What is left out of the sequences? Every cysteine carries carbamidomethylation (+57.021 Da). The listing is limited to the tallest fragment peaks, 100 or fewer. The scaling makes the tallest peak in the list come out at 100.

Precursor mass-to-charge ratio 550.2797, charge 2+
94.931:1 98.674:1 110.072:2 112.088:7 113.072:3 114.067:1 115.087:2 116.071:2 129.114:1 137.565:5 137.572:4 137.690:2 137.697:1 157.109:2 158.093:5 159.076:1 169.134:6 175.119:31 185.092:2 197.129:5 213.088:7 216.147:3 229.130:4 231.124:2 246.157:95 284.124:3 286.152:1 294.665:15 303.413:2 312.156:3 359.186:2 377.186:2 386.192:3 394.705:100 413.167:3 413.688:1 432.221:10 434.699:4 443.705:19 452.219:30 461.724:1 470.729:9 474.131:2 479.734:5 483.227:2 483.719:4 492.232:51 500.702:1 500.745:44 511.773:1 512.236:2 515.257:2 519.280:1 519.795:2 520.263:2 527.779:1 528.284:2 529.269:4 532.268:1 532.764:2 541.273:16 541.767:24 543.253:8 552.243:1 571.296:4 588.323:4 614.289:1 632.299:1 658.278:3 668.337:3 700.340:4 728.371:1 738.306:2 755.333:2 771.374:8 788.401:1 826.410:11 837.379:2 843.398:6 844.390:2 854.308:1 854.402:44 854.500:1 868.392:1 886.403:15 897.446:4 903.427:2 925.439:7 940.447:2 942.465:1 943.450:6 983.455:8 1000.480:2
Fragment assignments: y1 +R (175.119), y2 +A (246.157), y4 +GE (432.221), y5 +R (588.323), y5^2+ (294.665), y6^2+ +E (359.186), y7 +A (788.401), y7^2+ (394.705), y8 +D (903.427), y8^2+ (452.219), y9 +P (1000.480), y9^2+ (500.745), b2 +VP (197.129), b3 +D (312.156), b5 +AE (512.236), b6 +R (668.337), b8 +GE (854.402), b9 +A (925.439), y1-H2O (157.109), y1-NH3 (158.093), y2-NH3 (229.130), y5-NH3 (571.296), y5-NH3^2+ (286.152), y6-NH3 (700.340), y7-NH3 (771.374), y7-NH3^2+ (386.192), y8-NH3 (886.403), y8-NH3^2+ (443.705), y9-NH3 (983.455), y9-NH3^2+ (492.232), b8-NH3 (837.379), a2 (169.134), a8 (826.410), a9 (897.446), prec-H2O^2+ (541.273), prec-NH3^2+ (541.767), int(PD-CO) (185.092), int(PD) (213.088), int(PDA) (284.124), int(PDAE) (413.167), immonium R-NH3 (112.088), immonium R (129.114)
Hits: {"VPDAERGEAR": "99%"}
Monoisotopic mass: 1098.5418 Da
Precursor mass error: +2.8 ppm
Matched intensity: 83%
Bonds covered: 8 of 9
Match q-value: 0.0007
Taxon: Candidatus Nitrospira
Precursor neutral mass: 1098.545 Da
Stretches of unproven order: G7-E8

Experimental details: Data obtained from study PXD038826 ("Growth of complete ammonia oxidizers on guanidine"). The sample is from Candidatus Nitrospira inopinata. The sample was digested using trypsin. Acquisition details: instrument Q Exactive HF, fragmentation HCD.